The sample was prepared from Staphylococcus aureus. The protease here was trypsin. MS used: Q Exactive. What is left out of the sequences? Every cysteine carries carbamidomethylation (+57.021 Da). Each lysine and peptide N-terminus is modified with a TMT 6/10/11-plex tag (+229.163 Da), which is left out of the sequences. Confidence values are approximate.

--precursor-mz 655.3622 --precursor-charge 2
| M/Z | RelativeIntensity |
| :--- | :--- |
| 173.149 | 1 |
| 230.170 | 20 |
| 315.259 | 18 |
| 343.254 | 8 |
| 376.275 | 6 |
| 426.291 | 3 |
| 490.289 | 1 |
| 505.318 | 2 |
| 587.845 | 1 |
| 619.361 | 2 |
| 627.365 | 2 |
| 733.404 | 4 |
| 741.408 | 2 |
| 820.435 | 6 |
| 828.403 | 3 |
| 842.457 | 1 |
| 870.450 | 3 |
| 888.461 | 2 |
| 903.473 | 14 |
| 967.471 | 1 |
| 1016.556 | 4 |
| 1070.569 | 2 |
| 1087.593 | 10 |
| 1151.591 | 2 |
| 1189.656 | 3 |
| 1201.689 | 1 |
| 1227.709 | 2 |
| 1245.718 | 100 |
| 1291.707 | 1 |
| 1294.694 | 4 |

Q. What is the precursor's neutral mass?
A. 1308.710 Da, the result of (m/z minus 1.00728) times 2.

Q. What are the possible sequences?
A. IM(ox)SNNEK
P(correct): 0.99

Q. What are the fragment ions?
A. 376.275: y1, 505.318: y2, 619.361: y3, 733.404: y4, 820.435: y5, 967.471: y6, 343.254: b1, 490.289: b2, 903.473: y6-64, 426.291: b2-64, 627.365: b4-64, 741.408: b5-64, 870.450: b6-64, 315.259: a1, 230.170: whole tag

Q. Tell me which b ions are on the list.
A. b1 and b2.

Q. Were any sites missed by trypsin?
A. No site was missed.